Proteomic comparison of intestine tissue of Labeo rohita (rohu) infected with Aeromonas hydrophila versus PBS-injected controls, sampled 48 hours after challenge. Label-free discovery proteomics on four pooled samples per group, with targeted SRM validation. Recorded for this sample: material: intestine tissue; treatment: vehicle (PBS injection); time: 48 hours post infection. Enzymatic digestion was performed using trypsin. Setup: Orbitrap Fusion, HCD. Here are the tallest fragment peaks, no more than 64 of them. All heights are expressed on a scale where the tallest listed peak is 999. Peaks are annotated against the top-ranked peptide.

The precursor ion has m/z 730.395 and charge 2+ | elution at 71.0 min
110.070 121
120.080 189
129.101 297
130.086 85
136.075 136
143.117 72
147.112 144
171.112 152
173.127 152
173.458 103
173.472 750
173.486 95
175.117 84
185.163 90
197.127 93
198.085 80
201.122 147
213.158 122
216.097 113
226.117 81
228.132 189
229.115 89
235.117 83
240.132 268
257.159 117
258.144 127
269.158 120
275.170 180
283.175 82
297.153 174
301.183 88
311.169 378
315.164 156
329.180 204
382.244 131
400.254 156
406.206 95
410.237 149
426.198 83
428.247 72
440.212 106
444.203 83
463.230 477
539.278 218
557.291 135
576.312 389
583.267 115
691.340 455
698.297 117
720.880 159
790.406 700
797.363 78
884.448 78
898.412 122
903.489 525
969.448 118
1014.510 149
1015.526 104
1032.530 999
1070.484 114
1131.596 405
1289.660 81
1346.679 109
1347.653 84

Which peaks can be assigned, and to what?
* 1032.530 = y9
* 790.406 = y7
* 903.489 = y8
* 463.230 = y4
* 691.340 = y6
* 1131.596 = y10
* 576.312 = y5
* 311.169 = b4-H2O
* 129.101 = y1-H2O
* 539.278 = b6-H2O
* 329.180 = b4
* 228.132 = b3
* 275.170 = y2
* 400.254 = a5
* 315.164 = internal GGTV
* 171.112 = b2
* 173.127 = internal TV-CO
* 410.237 = b5-H2O
* 1014.510 = y9-H2O
* 201.122 = internal TV
* 147.112 = y1
* 557.291 = b6
* 258.144 = y2-NH3
* 213.158 = internal IV
* 257.159 = y2-H2O
* 216.097 = internal GGT
* 1346.679 = y13
* 406.206 = y3
* 185.163 = internal IV-CO
* 229.115 = internal VE
* 301.183 = a4
* 130.086 = y1-NH3
* 1289.660 = y12
* 198.085 = internal GGT-H2O
* 428.247 = b5
* 143.117 = a2

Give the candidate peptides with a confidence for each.
LGGTVEIVDIGMQK
Posterior probability: 0.99
Probably co-isolated: EKPSYIC(cam)EITATVDYTGDK, 3+, precursor 730.68. Ions: y5 583.267, y6 698.297, y7 797.363, y8 898.412, y9 969.448, y10 1070.484